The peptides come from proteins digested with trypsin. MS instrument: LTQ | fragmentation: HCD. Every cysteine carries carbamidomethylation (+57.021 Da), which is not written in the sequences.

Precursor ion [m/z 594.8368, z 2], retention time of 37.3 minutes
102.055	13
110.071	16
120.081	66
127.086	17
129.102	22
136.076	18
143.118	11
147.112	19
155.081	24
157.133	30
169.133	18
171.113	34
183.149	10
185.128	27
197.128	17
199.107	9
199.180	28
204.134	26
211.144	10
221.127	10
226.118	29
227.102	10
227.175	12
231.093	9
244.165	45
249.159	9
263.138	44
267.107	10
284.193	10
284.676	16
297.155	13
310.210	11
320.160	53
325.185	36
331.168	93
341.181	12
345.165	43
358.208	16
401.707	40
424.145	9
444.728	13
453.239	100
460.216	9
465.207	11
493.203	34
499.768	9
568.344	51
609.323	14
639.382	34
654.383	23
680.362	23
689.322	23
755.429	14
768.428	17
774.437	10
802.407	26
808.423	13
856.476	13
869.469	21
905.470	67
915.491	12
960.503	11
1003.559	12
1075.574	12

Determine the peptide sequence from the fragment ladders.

Converting the precursor at m/z 594.8368 (2+) to neutral mass gives 1187.659 Da.

y fragments, read from the C-terminus, starting with one water and one proton (19.018):
y1 147.112: +128.094 = K
y2 204.134: +57.022 = G
y? 609.323: +405.189 = a stretch that the mass alone does not identify
y? 680.362: +71.039 = A
y? 808.423: +128.061 = Q
y? 905.470: +97.047 = P
y? 1075.574: +170.104 = possibly A + V, or G + L/I
End of the y ladder to MH+: 113.09 = L/I

Series: b; read from: N-terminus; start: a proton (1.007):
b2 171.113: +170.106 = possibly A + V, or G + L/I
b3 284.193: +113.080 = L/I

Given the precursor mass, the b ion at 171.113 and the y ion at 1075.574 break bonds that are 57.01 apart: G

Partial sequence: LGLPQA{405.189}GK. Any L could be I.

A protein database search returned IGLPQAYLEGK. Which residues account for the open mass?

405.189: YLE, 405.190 by calculation
Peptide mass: 1187.655 Da (calculated).

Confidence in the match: very high
Annotated peaks: y(1) +K 147.11; y(2) +G 204.13; y(5) +YLE 609.32; y(6) +A 680.36; y(7) +Q 808.42; y(8) +P 905.47; y(8)²⁺ 453.24; y(10) +GL 1075.57; b(2) +IG 171.11; b(3) +L 284.19; y(1)-H2O 129.10; y(8)-NH3²⁺ 444.73; a(2) 143.12; internal-PQA 297.16; internal-PQAY 460.22; E immonium 102.06; Y immonium 136.08